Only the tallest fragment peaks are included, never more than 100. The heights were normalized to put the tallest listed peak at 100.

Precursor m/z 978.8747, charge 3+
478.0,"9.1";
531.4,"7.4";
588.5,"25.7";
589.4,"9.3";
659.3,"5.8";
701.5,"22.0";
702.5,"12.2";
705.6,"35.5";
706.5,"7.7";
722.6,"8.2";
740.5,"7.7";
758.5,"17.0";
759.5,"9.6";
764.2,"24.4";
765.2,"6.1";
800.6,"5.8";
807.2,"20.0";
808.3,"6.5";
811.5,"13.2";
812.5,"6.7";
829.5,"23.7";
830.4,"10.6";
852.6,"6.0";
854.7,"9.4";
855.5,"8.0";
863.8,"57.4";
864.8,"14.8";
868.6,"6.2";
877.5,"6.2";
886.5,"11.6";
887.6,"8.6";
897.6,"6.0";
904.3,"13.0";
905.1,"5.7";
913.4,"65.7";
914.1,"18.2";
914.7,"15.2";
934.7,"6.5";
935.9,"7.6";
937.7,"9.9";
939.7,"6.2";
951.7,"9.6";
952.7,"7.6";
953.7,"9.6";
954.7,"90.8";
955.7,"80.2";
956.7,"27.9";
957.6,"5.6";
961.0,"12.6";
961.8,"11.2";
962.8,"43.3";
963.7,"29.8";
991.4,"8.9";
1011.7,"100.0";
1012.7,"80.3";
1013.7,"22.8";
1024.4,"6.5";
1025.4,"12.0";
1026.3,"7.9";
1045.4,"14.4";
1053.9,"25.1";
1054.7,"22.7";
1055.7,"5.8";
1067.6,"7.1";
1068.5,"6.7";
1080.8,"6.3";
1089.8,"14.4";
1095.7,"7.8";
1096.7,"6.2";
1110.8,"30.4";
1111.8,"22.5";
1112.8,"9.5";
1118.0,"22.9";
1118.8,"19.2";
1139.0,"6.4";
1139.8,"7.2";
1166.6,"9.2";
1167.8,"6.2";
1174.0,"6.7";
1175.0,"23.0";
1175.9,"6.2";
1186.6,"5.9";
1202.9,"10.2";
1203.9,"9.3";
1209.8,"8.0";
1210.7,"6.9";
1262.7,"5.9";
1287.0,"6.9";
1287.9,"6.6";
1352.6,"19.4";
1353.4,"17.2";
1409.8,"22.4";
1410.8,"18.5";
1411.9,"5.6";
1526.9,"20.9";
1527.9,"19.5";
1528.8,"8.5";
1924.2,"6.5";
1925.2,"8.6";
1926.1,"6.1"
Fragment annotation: y6 at 588.5, y7 at 701.5, y8 at 800.6, y10 at 954.7, y10++ at 478.0, y11 at 1011.7, y12 at 1110.8, y13 at 1209.8, y21++ at 1025.4, y22++ at 1053.9, y24++ at 1139.0, b8 at 659.3, b9 at 758.5, b10 at 829.5, b11 at 886.5, b18++ at 807.2, b19++ at 863.8, b20++ at 913.4, b21 at 1924.2, b21++ at 962.8, b22++ at 991.4, b25++ at 1118.0, b30++ at 1352.6, y10-NH3 at 937.7, b9-H2O at 740.5, b10-H2O at 811.5, b11-H2O at 868.6, b19-H2O++ at 854.7, b20-H2O++ at 904.3, b21-H2O++ at 953.7, y26++ or b27++ at 1202.9, y6 iso1 at 589.4, y7 iso1 at 702.5, b9 iso1 at 759.5, b10-H2O iso1 at 812.5, b10 iso1 at 830.4, y11 iso1 at 1012.7, y12 iso1 at 1111.8, y13 iso1 at 1210.7, b21 iso1 at 1925.2
Best match: ATSSLAGAVAGSPSNLDLLVVGPGVLGSVLGR
Est. probability: 90%
Chemical formula: C128H220N36O42; Error: -5.6 ppm; Share of listed intensity explained: 54%; Species: Chlamydomonas reinhardtii; Measured neutral mass: 2933.602 Da; Peptide ends: one end was not made by the enzyme; Order not fixed by the main ion series: A1-A8, S12-L18, P23-G24, G27-L30, G31-R32

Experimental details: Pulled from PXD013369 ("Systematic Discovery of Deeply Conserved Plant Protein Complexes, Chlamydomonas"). This sample is of Chlamydomonas reinhardtii origin. Native lysis (liquid N2 grinding, freeze-thaw, NP40 buffer, sonication) or CelLytic PN nuclear extraction; SEC (BioSep-SEC-s4000) or mixed-bed ion exchange (PolyWAX-PolyWAX-PolyCAT); trypsin digestion (SP3 or in solution); C18 desalting; 75 min topspeed CID LC-MS/MS on Orbitrap Fusion or Fusion Lumos. The sample: run type: fraction series; strain: UTEX 2337 (cell wall-less); material: whole cells; extract: nuclear extract (CelLytic PN kit); method: size exclusion fractionation (BioSep-SEC-s4000), Orbitrap Fusion; fraction: 34. The proteins underwent trypsin digestion. MS2 resolution: low (0.5 m/z tolerance).